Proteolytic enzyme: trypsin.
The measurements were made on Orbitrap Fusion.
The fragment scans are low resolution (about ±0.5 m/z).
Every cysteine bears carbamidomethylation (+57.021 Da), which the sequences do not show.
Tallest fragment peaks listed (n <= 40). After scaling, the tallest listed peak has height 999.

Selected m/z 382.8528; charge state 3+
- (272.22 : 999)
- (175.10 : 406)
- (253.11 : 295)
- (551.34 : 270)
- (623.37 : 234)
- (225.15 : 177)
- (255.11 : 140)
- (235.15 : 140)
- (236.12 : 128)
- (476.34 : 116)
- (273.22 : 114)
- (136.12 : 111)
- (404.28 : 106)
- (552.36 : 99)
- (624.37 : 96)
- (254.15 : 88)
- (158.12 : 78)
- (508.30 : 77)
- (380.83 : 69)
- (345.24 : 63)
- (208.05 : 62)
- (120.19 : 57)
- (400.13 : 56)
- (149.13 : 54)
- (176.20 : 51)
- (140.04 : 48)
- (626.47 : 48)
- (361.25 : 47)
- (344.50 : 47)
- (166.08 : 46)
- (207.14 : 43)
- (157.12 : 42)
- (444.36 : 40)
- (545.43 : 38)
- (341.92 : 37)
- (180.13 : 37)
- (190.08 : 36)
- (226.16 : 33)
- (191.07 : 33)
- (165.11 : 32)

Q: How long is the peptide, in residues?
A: Its length is 9 residues.

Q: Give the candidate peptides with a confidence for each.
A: DHFFGRDPR
Estimated confidence: confident

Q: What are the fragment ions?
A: immonium F at 120.19, y1-H2O at 157.12, y1-NH3 at 158.12, y1 at 175.10, a2 at 225.15, b2-H2O at 235.15, b2 at 253.11, y2-NH3 at 255.11, y2 or y4(2+) at 272.22, b6(2+) at 380.83, b3 at 400.13

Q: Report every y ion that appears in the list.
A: y1.

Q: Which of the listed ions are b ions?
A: b2, b3 and b6.

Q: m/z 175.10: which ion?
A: You are looking at y1 at m/z 175.10, which corresponds to the last residue (R), charge 1+.